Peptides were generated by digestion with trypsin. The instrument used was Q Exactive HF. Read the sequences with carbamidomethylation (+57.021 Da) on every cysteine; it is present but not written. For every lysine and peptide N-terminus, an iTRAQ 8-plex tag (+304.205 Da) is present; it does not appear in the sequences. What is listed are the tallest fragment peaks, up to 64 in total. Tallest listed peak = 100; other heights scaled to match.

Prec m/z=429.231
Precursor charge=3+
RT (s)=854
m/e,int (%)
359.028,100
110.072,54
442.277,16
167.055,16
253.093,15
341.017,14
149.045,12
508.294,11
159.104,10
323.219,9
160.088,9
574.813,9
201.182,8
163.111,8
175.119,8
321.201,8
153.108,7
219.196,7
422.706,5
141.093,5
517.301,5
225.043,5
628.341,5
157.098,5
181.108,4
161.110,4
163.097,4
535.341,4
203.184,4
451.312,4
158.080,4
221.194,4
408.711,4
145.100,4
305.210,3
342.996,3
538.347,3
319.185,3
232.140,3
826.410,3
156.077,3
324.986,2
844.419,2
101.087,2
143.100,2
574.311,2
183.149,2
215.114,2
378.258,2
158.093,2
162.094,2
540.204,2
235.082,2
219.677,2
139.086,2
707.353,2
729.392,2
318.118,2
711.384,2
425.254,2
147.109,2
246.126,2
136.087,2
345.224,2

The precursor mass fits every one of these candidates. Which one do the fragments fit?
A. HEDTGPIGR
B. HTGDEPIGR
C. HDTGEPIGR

C
How many b and y ions does each candidate match? 6 for A, 6 for B and 8 for C.

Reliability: 0.99
Annotated peaks: 110.072 = immonium H | 442.277 = b1 | 175.119 = y1 | 422.706 = b5²⁺ | 628.341 = y6 | 232.140 = y2 | 826.410 = b5-H2O | 844.419 = b5 | 215.114 = y2-NH3 | 158.093 = y1-NH3 | 729.392 = y7 | 711.384 = y7-H2O | 425.254 = y4-NH3 | 345.224 = y3